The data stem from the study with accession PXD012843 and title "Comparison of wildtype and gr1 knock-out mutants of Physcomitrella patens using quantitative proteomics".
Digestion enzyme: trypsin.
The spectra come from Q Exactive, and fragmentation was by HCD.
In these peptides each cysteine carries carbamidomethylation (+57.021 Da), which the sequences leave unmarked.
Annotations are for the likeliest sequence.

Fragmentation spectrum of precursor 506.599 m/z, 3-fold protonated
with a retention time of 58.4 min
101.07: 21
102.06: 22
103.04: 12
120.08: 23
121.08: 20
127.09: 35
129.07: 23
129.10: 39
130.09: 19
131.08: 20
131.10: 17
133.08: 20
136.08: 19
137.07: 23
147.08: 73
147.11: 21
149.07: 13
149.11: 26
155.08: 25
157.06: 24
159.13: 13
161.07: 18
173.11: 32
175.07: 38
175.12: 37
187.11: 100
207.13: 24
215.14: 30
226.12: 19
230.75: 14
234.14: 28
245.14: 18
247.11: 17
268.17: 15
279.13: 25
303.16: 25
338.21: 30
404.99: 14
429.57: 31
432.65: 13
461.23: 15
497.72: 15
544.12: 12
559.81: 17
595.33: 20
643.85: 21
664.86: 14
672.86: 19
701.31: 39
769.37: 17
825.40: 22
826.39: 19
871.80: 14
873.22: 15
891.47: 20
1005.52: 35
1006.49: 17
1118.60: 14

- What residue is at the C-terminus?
  K (lysine).

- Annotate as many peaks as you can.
  147.11 is y1, 234.14 is y2, 338.21 is y6 2+, 891.47 is y8, 1005.52 is y9, 1118.60 is y10, 559.81 is y10 2+, 595.33 is y11 2+, 643.85 is y12 2+, 429.57 is y12 3+, 175.07 is b2, 129.10 is y1-H2O, 130.09 is y1-NH3, 157.06 is b2-H2O, 147.08 is a2, 226.12 is int(GPA)

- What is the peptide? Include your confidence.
  SSGPAINTDDKVVSK (high)